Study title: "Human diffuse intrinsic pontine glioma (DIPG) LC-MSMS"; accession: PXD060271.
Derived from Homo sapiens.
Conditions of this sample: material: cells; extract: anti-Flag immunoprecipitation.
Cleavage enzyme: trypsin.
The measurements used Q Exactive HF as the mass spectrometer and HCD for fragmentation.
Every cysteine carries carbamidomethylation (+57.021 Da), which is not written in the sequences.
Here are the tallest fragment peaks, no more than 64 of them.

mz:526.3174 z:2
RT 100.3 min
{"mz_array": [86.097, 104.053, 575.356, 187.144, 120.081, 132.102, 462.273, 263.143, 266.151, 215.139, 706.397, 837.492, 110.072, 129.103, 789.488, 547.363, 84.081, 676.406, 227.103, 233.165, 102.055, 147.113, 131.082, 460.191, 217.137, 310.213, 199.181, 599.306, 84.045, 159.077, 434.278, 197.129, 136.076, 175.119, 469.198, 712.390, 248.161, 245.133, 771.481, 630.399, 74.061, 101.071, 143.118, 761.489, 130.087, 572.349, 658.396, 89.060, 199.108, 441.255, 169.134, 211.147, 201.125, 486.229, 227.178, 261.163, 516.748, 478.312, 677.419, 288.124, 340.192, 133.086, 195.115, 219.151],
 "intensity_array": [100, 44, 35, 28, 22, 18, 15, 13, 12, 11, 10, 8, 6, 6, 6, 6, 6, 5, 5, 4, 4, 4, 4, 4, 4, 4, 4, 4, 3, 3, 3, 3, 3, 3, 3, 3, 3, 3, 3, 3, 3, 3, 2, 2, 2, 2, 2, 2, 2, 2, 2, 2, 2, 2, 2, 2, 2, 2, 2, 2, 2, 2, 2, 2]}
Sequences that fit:
1. TLPPAPVLML (confidence 99%)
Elemental formula: C50H86N10O12S; Calculated monoisotopic mass: 1050.6147 Da; Mass error: +5.2 ppm; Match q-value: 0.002; From protein: Nuclear pore complex protein Nup214 (NUP214, P35658); Position in protein: 382-391; Species: Homo sapiens; Peptide ends: one end was not made by the enzyme; Residues whose order the peaks leave open: T1-L2, P3-A5, P6-V7
Peak assignments: 74.061 [a1]; 86.097 [Imm-L/I]; 104.053 [Imm-M]; 132.102 [y1]; 187.144 [a2]; 195.115 [int PP]; 197.129 [b2-H2O]; 211.147 [int LP]; 215.139 [b2]; 245.133 [y2-H2O]; 263.143 [y2]; 266.151 [int PPA]; 310.213 [int PVL]; 441.255 [int PVLM]; 462.273 [b5-H2O]; 572.349 [y5]; 575.356 [int PPAPVL]; 658.396 [b7-H2O]; 676.406 [b7]; 761.489 [a8]; 771.481 [b8-H2O]; 789.488 [b8]; 837.492 [y8]